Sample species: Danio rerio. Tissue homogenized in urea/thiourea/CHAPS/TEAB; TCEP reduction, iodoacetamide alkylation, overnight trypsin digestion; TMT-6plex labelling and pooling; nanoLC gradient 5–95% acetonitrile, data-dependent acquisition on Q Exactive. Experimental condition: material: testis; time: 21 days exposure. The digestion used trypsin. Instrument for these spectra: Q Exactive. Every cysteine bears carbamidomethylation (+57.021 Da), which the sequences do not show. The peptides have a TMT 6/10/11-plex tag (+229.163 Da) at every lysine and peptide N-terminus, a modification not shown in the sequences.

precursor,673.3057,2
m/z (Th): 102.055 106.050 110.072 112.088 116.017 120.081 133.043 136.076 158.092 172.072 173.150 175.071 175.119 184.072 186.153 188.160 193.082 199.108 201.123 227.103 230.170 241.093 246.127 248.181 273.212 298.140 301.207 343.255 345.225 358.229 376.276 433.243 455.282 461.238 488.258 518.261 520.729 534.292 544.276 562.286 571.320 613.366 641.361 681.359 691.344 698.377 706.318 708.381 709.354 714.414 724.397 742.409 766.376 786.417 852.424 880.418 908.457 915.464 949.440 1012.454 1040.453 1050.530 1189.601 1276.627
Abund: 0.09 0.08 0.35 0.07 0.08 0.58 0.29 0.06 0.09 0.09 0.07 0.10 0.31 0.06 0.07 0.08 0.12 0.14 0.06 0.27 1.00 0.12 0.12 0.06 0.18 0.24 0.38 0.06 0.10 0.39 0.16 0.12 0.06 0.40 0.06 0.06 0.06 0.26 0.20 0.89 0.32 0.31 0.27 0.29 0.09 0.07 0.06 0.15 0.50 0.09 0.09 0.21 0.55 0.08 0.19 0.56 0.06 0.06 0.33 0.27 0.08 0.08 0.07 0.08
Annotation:
* 106.05 = y1+
* 193.08 = y2+
* 301.21 = b1+
* 461.24 = b2+
* 562.29 = b3+
* 709.35 = b4+
* 766.38 = b5+
* 880.42 = b6+
* 1040.45 = b7+
* 175.07 = y2-H2O+
* 544.28 = b3-H2O+
* 691.34 = b4-H2O+
* 273.21 = a1+
* 433.24 = a2+
* 534.29 = a3+
* 681.36 = a4+
* 852.42 = a6+
* 1012.45 = a7+
* 120.08 = immonium F
* 133.04 = immonium C(cam)
* 230.17 = cleaved tag
Top candidate: ACTFGNCISS - 99%
Chemical formula: C52[13C]4H89N14[15N]O19S2
Calculated monoisotopic mass: 1344.6005 Da
Precursor mass error: -2.7 ppm
Explained intensity: 55%
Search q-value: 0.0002
Protein: Serotransferrin (tfa, B8JL43)
Residues: 664-673
Measured neutral mass: 1344.597 Da
Probable co-eluting peptide: AGPWTPEAAAEHPEAVR (3+), giving y1+ 175.12, y3+ 345.23, b2+ 358.23, b3+ 455.28, y5+ 571.32, b4+ 641.36, y6+ 708.38, b5+ 742.41, y8+ 908.46, y10+ 1050.53, y12+ 1276.63